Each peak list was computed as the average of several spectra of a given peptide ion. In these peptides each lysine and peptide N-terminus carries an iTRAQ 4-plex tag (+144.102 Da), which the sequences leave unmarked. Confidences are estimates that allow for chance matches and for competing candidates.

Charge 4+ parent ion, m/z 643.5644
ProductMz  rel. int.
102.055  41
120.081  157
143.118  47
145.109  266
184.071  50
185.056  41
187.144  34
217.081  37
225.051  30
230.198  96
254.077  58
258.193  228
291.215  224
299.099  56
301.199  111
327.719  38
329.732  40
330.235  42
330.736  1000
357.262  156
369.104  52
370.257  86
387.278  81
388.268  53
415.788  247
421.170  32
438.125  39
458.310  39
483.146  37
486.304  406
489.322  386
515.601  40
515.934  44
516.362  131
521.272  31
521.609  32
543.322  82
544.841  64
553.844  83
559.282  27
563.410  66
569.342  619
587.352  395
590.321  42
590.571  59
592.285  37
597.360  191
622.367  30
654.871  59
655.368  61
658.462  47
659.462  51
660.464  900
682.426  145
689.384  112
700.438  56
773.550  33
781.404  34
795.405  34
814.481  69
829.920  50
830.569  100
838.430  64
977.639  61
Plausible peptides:
#1 IVETINS(ph)DS(ph)DSEFGIPKK (confidence 0.95)
Modified residues: phosphorylation on S7 and phosphorylation on S9
Monoisotopic mass: 2570.2284 Da
Matched intensity: 81%
Bond coverage: 15 of 17
Source protein: DNA topoisomerase 2-beta (Top2b, Q64511)
Taxon: Mus musculus
Matched peaks: {"y1 +K": 291.215, "y2 +K": 563.410, "y3 +P": 660.464, "y3^2": 330.736, "y4 +I": 773.550, "y4^2": 387.278, "y5 +G": 830.569, "y5^2": 415.788, "y6 +F": 977.639, "y6^2": 489.322, "y7^2 +E": 553.844, "y8^2 +S": 597.360, "y9^2 +D": 654.871, "b1 +I": 258.193, "b2 +V": 357.262, "b3 +E": 486.304, "b4 +T": 587.352, "b5 +I": 700.438, "b6 +N": 814.481, "y7-H2O^2": 544.841, "y10-H3PO4^2": 689.384, "b4-H2O": 569.342, "b5-H2O": 682.426, "a1": 230.198, "a3": 458.310, "int(SE)": 217.081, "int(PK)": 370.257, "int(SEFG)": 421.170, "imm E": 102.055, "imm F": 120.081, "tag ion": 145.109, "y9^2 13C": 655.368}

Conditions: Sample source (organism): Mus musculus. Precursors were fragmented using HCD.